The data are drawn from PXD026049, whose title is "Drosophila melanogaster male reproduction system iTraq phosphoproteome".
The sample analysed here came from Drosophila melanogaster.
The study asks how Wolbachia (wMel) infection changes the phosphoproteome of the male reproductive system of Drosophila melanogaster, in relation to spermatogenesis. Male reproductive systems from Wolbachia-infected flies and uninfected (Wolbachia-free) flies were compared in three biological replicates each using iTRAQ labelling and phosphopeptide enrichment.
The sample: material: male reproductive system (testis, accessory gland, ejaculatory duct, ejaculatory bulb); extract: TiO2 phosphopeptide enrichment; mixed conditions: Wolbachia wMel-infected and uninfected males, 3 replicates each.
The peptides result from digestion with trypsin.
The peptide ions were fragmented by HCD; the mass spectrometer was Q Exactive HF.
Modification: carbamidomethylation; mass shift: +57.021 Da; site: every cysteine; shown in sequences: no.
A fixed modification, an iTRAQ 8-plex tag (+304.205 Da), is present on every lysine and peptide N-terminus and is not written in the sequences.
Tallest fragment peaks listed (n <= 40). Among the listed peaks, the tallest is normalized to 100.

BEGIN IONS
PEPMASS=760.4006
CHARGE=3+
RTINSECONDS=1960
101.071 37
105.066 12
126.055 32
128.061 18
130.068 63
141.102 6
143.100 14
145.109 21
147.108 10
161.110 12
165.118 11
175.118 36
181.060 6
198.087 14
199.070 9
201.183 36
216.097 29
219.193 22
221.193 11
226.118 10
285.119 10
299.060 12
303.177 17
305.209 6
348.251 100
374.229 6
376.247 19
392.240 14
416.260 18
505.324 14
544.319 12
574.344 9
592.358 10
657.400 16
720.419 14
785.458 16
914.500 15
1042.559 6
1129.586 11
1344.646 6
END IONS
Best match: SLSQSQSQSQEQLQLQR
Estimated probability: 99%
Modifications: only the fixed ones | Formula: C86[13C]7H159N30[15N]O35 | Theoretical neutral mass: 2278.1820 Da | Error: -0.9 ppm | Source protein: Accessory gland protein Acp36DE (Acp36DE, Q9V3R1) | Measured neutral mass: 2278.180 Da | Peptide ends: one end was not made by the enzyme
Matched peaks: Imm-Q at 101.071 | y1 at 175.118 | y2 at 303.177 | cleaved tag at 305.209 | b1 at 392.240 | y3 at 416.260 | b2 at 505.324 | y4 at 544.319 | b3-H2O at 574.344 | b3 at 592.358 | y5 at 657.400 | b4 at 720.419 | y6 at 785.458 | y7 at 914.500 | y8 at 1042.559 | y9 at 1129.586